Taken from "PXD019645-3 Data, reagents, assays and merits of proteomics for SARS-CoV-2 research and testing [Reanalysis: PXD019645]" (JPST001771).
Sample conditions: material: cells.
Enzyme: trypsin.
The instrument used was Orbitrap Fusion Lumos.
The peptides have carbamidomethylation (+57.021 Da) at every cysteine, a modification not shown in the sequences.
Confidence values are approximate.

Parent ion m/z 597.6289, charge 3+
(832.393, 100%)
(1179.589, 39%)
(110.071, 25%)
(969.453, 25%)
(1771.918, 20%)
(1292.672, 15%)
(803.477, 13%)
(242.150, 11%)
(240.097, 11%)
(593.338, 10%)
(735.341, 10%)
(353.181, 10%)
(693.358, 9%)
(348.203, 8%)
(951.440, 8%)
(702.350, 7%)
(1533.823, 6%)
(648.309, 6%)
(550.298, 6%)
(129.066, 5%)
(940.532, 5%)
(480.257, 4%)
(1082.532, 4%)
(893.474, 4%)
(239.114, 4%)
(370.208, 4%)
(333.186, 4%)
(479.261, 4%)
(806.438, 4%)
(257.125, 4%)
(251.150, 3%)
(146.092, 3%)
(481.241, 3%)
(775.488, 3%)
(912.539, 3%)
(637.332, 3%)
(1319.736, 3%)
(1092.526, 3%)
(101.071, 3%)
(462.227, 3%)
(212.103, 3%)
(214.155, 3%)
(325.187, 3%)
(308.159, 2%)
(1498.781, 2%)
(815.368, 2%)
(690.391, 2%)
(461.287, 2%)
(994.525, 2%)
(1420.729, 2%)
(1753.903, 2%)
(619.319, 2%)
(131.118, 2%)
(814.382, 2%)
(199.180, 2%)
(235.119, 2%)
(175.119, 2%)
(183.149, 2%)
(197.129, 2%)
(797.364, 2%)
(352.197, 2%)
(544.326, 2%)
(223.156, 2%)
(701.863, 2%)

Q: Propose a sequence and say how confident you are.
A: HLDLASCTSITNMSLK, probability 99%

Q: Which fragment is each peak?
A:
ion	m/z
y6+	693.358
y7+ +I	806.438
y8+ +S	893.474
y9+ +T	994.525
b2+ +HL	251.150
b4+ +DL	479.261
b5+ +A	550.298
b6+ +S	637.332
b7+ +C	797.364
b6-H2O+	619.319
b12-H2O++	648.309
b15-NH3++	814.382
a2+	223.156
immonium H	110.071